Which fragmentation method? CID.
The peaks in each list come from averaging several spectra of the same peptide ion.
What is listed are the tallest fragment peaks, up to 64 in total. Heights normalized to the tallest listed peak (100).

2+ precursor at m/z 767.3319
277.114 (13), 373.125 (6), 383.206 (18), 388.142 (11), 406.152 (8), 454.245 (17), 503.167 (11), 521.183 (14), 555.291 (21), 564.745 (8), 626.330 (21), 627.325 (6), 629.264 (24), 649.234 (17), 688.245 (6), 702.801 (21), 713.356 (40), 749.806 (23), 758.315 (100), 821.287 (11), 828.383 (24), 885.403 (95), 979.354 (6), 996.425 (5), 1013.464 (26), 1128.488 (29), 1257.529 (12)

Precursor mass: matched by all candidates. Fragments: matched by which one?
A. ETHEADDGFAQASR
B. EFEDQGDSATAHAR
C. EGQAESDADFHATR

Result: B, EFEDQGDSATAHAR. b and y ions matched: 1 for A, 19 for B and 1 for C.

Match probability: 99%
Labelled peaks: 277.11: b2, 373.13: internal EDQ, 383.21: y3, 388.14: b3-H2O, 406.15: b3, 454.25: y4, 503.17: b4-H2O, 521.18: b4, 555.29: y5, 564.75: y11^2+, 626.33: y6, 627.33: y6 isotope, 629.26: y12^2+, 649.23: b5, 688.25: b6-H2O, 702.80: y13^2+, 713.36: y7, 758.32: precursor-H2O^2+, 821.29: b7, 828.38: y8, 885.40: y9, 979.35: b9, 996.43: y10-NH3, 1013.46: y10, 1128.49: y11, 1257.53: y12